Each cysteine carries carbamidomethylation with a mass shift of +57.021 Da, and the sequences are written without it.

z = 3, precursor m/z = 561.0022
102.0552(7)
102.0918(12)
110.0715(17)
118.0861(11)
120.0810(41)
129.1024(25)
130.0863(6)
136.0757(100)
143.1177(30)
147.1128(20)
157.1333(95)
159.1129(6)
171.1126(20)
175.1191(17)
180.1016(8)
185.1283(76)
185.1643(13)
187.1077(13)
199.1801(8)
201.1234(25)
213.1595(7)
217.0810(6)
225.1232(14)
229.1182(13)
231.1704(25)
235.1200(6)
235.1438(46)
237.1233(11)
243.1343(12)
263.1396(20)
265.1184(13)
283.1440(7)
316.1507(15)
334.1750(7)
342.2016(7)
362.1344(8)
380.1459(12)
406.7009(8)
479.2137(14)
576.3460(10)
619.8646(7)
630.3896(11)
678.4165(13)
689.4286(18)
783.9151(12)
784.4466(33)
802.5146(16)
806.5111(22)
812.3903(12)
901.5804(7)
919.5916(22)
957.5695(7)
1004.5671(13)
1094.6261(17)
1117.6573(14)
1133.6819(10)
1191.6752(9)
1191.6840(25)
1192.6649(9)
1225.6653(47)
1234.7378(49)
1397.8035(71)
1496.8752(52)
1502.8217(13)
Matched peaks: y1 at 118.0861, Y immonium at 136.0757, internal-AV-CO at 143.1177, a2 at 157.1333, internal-AV at 171.1126, b2 at 185.1283, y2-H2O at 213.1595, internal-TD at 217.0810, y2 at 231.1704, internal-VY-CO at 235.1438, internal-YT-CO at 237.1233, internal-VY at 263.1396, internal-YT at 265.1184, internal-TDV at 316.1507, internal-AVY at 334.1750, internal-YTD-H2O at 362.1344, internal-YTD at 380.1459, internal-VYTD at 479.2137, y6 at 678.4165, y14^2+ at 784.4466, y7 at 806.5111, y8 at 919.5916, y10 at 1133.6819, y11 at 1234.7378, y12 at 1397.8035, y13 at 1496.8752
Call: IAVYTDVLKKYGVLV
Estimated confidence: 99%
PTMs: none
Precursor error: -0.8 ppm
Protein: Large ribosomal subunit protein uL13 (rpl13a, Q1LYB7)
Position in protein: 191-205
Species: Danio rerio

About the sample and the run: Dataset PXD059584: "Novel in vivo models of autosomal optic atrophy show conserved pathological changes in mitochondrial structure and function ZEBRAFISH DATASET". Sample source (organism): Danio rerio. The sample: material: larval heads. Enzyme: trypsin. Recorded on Q Exactive. Fragments with a clear isotope pattern were recalculated as singly charged ions.